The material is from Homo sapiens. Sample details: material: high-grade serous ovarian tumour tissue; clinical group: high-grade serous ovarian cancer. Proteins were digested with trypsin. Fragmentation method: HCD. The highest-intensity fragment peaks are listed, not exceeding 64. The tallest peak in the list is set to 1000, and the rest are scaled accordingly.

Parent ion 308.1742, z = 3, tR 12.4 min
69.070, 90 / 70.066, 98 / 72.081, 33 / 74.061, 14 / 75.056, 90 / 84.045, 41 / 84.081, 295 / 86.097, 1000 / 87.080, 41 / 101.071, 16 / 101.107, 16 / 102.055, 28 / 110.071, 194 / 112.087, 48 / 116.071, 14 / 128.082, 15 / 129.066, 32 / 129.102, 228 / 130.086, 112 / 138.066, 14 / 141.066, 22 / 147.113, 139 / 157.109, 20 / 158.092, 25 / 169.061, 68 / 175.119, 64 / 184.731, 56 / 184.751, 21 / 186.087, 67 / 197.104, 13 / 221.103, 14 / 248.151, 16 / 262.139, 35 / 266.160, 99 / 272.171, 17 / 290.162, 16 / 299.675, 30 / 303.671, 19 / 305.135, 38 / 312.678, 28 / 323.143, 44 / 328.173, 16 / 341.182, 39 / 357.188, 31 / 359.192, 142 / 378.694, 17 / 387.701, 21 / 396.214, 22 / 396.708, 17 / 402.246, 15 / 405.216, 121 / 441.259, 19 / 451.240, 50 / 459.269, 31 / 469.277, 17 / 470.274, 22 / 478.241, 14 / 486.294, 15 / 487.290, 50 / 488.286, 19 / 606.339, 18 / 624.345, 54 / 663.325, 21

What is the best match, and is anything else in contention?
IGQHKPDK
How sure: confident
Also possible: none

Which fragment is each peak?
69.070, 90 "?" / 70.066, 98 "immonium P" / 72.081, 33 "?" / 74.061, 14 "y1^2+" / 75.056, 90 "?" / 84.045, 41 "immonium Q-NH3" / 84.081, 295 "immonium K-NH3" / 86.097, 1000 "immonium L/I" / 87.080, 41 "?" / 101.071, 16 "immonium Q" / 101.107, 16 "immonium K" / 102.055, 28 "?" / 110.071, 194 "immonium H" / 112.087, 48 "?" / 116.071, 14 "?" / 128.082, 15 "?" / 129.066, 32 "?" / 129.102, 228 "y1-H2O" / 130.086, 112 "y1-NH3" / 138.066, 14 "?" / 141.066, 22 "?" / 147.113, 139 "y1" / 157.109, 20 "?" / 158.092, 25 "int. GQ-CO" / 169.061, 68 "?" / 175.119, 64 "?" / 184.731, 56 "?" / 184.751, 21 "?" / 186.087, 67 "int. GQ" / 197.104, 13 "?" / 221.103, 14 "?" / 248.151, 16 "?" / 262.139, 35 "y2" / 266.160, 99 "int. HK" / 272.171, 17 "?" / 290.162, 16 "?" / 299.675, 30 "?" / 303.671, 19 "y5-H2O^2+" / 305.135, 38 "?" / 312.678, 28 "y5^2+" / 323.143, 44 "?" / 328.173, 16 "?" / 341.182, 39 "y3-H2O" / 357.188, 31 "?" / 359.192, 142 "y3" / 378.694, 17 "?" / 387.701, 21 "?" / 396.214, 22 "y7-H2O^2+" / 396.708, 17 "y7-NH3^2+" / 402.246, 15 "?" / 405.216, 121 "y7^2+" / 441.259, 19 "?" / 451.240, 50 "int. GQHK" / 459.269, 31 "?" / 469.277, 17 "y4-H2O" / 470.274, 22 "?" / 478.241, 14 "int. HKPD" / 486.294, 15 "?" / 487.290, 50 "y4" / 488.286, 19 "?" / 606.339, 18 "y5-H2O" / 624.345, 54 "y5" / 663.325, 21 "?"

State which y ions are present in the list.
y1, y2, y3, y4, y5 and y7.

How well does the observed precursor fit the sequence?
-2.6 ppm, based on a calculated m/z of 308.1750.

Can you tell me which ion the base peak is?
At m/z 86.097: immonium L/I, corresponding to the immonium ion of leucine or isoleucine.

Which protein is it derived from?
Acyl-CoA synthetase short-chain family member 3, mitochondrial (ACSS3, Q9H6R3), residues 244 to 251.